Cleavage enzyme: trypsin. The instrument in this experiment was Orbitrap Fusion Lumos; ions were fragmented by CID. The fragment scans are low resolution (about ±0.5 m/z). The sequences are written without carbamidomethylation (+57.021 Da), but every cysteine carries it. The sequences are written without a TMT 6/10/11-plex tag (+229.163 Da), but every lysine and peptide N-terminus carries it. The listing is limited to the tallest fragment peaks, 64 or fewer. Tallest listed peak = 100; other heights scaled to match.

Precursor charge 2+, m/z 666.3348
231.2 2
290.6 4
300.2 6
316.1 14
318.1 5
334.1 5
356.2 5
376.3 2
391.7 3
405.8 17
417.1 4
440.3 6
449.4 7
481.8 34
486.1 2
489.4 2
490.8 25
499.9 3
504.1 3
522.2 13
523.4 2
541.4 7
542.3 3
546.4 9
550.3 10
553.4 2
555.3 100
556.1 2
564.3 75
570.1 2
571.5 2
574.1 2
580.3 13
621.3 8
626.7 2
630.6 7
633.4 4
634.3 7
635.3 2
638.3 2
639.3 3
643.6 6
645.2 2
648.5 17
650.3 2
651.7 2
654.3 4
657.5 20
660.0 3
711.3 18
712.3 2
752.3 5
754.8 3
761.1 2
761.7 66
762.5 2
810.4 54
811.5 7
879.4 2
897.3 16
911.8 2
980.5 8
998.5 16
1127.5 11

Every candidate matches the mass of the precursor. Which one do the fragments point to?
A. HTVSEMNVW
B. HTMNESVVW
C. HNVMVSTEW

Choice C, HNVMVSTEW. The counts of b and y ions that match are 4 for A, 2 for B and 15 for C.

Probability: 0.99
Fragment assignments:
y2-H2O	316.1
y2	334.1
b5++	405.8
y3-H2O	417.1
b7-H2O++	490.8
y4	522.2
b8-H2O++	555.3
b8++	564.3
b3	580.3
y5	621.3
precursor-H2O++	657.5
b4	711.3
b4 isotope	712.3
y6	752.3
b5	810.4
b5 isotope	811.5
b6	897.3
b7-H2O	980.5
b7	998.5
b8	1127.5